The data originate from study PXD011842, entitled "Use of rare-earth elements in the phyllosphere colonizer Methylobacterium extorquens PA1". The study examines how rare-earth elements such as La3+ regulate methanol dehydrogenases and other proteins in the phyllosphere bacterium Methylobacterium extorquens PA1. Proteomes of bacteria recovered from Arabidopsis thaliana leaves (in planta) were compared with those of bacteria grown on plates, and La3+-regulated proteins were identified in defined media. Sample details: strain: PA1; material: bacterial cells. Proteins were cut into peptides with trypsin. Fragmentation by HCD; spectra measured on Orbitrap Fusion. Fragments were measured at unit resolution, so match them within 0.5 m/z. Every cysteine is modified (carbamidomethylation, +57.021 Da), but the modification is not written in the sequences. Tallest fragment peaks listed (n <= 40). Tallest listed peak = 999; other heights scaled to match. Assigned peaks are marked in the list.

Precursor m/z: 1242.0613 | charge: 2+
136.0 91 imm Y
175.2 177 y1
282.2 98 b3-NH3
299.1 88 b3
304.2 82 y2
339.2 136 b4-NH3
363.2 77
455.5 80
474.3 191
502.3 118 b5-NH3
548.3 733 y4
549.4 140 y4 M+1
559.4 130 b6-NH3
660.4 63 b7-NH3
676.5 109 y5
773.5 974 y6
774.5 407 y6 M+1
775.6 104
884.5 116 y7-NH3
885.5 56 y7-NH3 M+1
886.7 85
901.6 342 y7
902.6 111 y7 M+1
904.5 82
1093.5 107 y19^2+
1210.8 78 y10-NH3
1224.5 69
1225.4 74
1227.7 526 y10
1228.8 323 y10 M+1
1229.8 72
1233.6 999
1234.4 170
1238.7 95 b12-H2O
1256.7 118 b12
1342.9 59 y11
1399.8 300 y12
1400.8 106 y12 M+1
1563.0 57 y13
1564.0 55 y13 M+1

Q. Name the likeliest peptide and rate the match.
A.
1. QGLGYGTDEYGDPTQQPQPFER | 0.99

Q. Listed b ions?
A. b3 and b12.